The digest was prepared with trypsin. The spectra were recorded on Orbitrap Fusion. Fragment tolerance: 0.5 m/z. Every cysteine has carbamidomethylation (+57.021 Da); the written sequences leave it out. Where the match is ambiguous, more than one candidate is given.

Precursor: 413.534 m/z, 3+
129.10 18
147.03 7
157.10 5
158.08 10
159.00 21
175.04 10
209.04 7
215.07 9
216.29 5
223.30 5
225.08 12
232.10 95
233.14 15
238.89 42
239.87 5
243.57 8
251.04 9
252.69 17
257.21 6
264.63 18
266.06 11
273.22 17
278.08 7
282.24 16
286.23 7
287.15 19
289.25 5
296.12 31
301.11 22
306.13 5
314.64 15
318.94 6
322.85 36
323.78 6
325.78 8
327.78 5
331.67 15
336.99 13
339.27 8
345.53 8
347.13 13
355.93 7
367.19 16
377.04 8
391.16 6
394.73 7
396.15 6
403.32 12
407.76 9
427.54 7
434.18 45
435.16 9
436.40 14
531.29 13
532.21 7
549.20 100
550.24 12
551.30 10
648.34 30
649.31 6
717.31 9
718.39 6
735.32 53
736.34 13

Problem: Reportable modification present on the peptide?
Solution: No modification to report.

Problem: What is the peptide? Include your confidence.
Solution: HKTHSVDSDGR
Assignment confidence: 0.99

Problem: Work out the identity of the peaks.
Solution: 549.20 [y5], 232.10 [y2], 735.32 [y7], 434.18 [y4], 296.12 [b5²⁺], 648.34 [y6], 287.15 [b5-H2O²⁺], 252.69 [b4²⁺], 367.19 [b3], 347.13 [y3], 736.34 [y7 13C], 403.32 [b7²⁺], 550.24 [y5 13C], 266.06 [b2 or y5-H2O²⁺], 175.04 [y1], 158.08 [y1-NH3], 215.07 [y2-NH3], 407.76 [parent-H2O³⁺], 717.31 [y7-H2O], 435.16 [y4 13C], 339.27 [a3], 649.31 [y6 13C], 157.10 [y1-H2O]

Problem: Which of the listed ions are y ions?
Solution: y1, y2, y3, y4, y5, y6 and y7.

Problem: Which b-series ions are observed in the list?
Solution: b3, b4, b5 and b7.